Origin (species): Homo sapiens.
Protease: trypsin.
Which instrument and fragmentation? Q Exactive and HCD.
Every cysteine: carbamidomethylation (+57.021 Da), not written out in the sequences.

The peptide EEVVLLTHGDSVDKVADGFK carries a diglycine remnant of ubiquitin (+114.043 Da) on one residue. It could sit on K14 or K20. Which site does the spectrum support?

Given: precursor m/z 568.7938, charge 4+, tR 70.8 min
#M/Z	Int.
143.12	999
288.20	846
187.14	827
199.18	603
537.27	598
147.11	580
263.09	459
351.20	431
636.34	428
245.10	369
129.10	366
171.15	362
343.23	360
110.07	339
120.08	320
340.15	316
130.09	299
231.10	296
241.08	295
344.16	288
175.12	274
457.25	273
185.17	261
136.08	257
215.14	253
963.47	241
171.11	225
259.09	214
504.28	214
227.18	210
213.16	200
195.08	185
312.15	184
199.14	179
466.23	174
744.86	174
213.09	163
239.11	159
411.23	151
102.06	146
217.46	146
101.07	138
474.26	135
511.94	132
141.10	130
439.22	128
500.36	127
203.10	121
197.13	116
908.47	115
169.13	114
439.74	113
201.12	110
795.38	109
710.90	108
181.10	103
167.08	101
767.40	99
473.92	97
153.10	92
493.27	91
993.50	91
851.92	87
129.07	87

The modification is placed on K14, which gives EEVVLLTHGDSVDK[GG]VADGFK. It is K14, and not K20, that fits y1 at 147.11, y3 at 351.20 and y5 at 537.27.

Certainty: confident, 99%
Fragment ions: a1 at 102.06; imm. H at 110.07; imm. F at 120.08; y1-H2O at 129.10; y1-NH3 at 130.09; y1 at 147.11; a2 at 231.10; b2-H2O at 241.08; b2 at 259.09; b3-H2O at 340.15; y3 at 351.20; b4-H2O at 439.22; y7++ at 439.74; y4 at 466.23; y5 at 537.27; y6 at 636.34; y13++ at 744.86; y14++ at 795.38; y15++ at 851.92; y16++ at 908.47; y8 at 993.50